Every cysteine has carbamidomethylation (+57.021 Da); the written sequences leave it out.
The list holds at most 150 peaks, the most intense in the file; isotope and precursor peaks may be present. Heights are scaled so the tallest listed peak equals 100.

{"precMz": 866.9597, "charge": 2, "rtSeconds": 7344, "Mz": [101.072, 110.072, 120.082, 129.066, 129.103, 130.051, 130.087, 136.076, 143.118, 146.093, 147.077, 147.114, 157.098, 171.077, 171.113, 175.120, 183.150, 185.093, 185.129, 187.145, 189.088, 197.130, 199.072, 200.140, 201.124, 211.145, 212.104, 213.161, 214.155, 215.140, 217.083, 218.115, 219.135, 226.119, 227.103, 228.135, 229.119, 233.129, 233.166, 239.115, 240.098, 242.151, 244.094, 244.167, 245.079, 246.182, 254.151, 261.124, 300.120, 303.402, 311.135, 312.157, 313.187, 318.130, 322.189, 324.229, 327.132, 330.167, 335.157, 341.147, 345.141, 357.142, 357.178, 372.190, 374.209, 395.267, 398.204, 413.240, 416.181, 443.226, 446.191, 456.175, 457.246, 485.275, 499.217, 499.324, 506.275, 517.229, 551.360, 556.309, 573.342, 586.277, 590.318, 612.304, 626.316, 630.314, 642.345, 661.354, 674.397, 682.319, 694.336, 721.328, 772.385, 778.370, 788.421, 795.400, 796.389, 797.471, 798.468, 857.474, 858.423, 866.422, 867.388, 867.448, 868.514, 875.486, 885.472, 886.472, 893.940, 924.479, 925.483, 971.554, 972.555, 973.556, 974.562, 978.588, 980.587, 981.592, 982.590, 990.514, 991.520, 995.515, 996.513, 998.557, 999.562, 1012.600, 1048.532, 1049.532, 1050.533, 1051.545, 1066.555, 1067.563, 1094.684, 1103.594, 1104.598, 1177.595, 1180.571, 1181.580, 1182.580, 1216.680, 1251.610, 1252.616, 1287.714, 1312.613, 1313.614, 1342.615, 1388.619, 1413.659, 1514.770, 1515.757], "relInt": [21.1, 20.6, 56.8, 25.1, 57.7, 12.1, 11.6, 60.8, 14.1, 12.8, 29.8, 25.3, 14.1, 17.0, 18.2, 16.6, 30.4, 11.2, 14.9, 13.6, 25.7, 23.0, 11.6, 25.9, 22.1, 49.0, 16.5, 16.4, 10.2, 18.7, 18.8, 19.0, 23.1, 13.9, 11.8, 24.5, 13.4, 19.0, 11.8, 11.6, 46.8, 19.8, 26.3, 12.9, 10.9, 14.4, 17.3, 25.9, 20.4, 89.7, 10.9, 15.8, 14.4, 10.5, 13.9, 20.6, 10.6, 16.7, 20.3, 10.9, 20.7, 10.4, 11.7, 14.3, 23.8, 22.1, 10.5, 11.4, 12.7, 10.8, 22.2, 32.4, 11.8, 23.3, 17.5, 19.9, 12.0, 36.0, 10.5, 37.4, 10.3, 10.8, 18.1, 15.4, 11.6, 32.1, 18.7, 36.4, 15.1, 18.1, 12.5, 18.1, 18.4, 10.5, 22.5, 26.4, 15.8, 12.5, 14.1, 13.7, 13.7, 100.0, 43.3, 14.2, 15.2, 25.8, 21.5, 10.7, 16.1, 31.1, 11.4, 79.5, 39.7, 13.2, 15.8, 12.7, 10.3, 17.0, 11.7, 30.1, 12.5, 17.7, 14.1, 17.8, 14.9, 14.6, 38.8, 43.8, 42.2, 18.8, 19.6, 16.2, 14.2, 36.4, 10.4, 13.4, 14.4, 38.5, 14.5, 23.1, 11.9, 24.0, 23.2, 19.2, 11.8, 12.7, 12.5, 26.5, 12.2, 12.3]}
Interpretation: TSEQALLDTIAKDGAIS
ID confidence: very strong, 99%
Modified residues: none; Precursor mass error: +9.1 ppm; Share of listed intensity explained: 16%; Bonds covered: 10 of 16; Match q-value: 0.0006; Protein: ATP synthase subunit alpha, mitochondrial (blw, P35381); Location: 516-532; Protein's organism: Drosophila melanogaster; Order taken from the database: T1-S2, T9-I10, K12-A15, I16-S17
Ion assignments: 101.072 = immonium Q; 171.077 = b(2)-18; 189.088 = b(2); 201.124 = y(2)-18; 219.135 = y(2); 300.120 = b(3)-18; 318.130 = b(3); 446.191 = b(4); 499.217 = b(5)-18; 517.229 = b(5); 590.318 = y(6); 612.304 = b(6)-18; 630.314 = b(6); 661.354 = y(7); 857.474 = y(9)-18; 858.423 = b(8); 875.486 = y(9); 990.514 = y(10); 991.520 = y(10) M+1; 1103.594 = y(11); 1104.598 = y(11) M+1; 1216.680 = y(12); 1287.714 = y(13); 1514.770 = b(15)

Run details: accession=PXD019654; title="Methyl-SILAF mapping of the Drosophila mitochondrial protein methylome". Material from Drosophila melanogaster was analysed. Protein cleavage by trypsin. Fragmentation by HCD.